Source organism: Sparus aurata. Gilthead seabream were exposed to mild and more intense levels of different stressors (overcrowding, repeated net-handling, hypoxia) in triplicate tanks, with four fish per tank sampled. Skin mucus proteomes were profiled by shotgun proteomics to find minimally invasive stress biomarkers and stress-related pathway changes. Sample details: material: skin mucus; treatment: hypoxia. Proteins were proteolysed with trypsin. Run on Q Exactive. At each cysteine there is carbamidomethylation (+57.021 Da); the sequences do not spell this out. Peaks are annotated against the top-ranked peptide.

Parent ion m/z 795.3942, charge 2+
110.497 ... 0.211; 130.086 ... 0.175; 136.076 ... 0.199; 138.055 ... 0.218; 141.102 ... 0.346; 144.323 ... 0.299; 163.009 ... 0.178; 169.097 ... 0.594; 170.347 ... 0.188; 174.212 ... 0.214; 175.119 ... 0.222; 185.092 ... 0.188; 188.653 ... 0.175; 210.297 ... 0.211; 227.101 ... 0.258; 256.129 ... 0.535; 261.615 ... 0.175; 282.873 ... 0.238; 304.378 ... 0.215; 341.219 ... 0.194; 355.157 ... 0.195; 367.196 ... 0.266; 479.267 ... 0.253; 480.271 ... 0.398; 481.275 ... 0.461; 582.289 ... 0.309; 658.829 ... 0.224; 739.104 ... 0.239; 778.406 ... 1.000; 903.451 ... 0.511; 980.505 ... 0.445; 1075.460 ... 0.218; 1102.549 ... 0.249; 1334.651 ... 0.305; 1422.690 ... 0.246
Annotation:
  367.196 y3
  582.289 y5
  778.406 y7
  980.505 y9
  1334.651 y12
  169.097 b2
  256.129 b3
  130.086 y1-NH3
  658.829 y12-H2O 2+
  141.102 a2
  185.092 int. SP
  227.101 int. PE
  355.157 int. PEQ
  136.076 immonium Y
Candidate: PASPEQTTPVSQGYK, probability 90%
Formula: C69H108N18O25
Calculated mass: 1588.7733 Da
Precursor mass error: +0.3 ppm
Share of listed intensity explained: 49%
Protein match: Neurabin-1 (ppp1r9ala, A0A671YJA8)
Position in protein: 334-348
Measured neutral mass: 1588.774 Da
Residues the ladder does not order: P1-A2, P4-Q6, P9-V10, S11-Q12, G13-K15